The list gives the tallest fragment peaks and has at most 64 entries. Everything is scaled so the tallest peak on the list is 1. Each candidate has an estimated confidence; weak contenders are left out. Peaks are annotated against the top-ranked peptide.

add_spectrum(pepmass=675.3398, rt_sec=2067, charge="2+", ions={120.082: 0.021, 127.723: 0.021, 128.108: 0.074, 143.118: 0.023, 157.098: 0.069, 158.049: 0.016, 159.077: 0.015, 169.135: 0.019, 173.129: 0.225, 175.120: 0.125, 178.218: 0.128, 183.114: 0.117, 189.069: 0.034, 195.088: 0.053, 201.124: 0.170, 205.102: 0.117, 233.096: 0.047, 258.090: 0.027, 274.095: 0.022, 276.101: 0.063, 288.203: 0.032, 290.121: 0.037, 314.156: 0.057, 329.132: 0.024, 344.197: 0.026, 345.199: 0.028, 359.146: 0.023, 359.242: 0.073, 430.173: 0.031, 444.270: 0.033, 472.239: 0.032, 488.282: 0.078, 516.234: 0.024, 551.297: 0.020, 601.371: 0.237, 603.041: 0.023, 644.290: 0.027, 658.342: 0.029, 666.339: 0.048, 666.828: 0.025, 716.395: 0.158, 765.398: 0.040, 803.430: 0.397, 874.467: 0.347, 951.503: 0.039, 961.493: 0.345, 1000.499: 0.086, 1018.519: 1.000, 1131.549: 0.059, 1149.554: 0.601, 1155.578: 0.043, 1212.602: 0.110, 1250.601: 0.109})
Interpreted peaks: y_1+ at 175.120, y_2+ at 288.203, y_3+ at 359.242, y_4+ at 488.282, y_5+ at 601.371, y_6+ at 716.395, y_7+ at 803.430, y_8+ at 874.467, y_9+ at 961.493, y_10+ at 1018.519, y_11+ at 1149.554, y_12+ at 1250.601, b_2+ at 201.124, y_9-H2O++ at 472.239, y_10-H2O+ at 1000.499, y_11-H2O+ at 1131.549, b_2-H2O+ at 183.114, b_3-H2O+ at 314.156, a_2+ at 173.129, prec-H2O++ at 666.339, prec-NH3++ at 666.828, SA internal at 159.077, MG internal at 189.069, TM-CO internal at 205.102, TM internal at 233.096, MGS-H2O internal at 258.090, MGS internal at 276.101
Proposed sequence: VTMGSASDLEALR 0.99
PTMs: none
Chemical formula: C55H96N16O21S
Monoisotopic mass: 1348.6657 Da
Precursor mass error: -0.5 ppm
Bond coverage: 12 of 12
Source protein: Uncharacterized protein (I4F81_010392, A0ACC3CCR9)
Residues: 419-431
Observed mass: 1348.665 Da

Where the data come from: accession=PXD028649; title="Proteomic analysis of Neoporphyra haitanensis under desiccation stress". The origin of the sample is Pyropia haitanensis. Sample conditions: material: thalli; treatment: desiccation to 5% relative water content. The proteins had been digested by trypsin. Acquisition details: instrument Orbitrap Fusion Lumos, fragmentation HCD.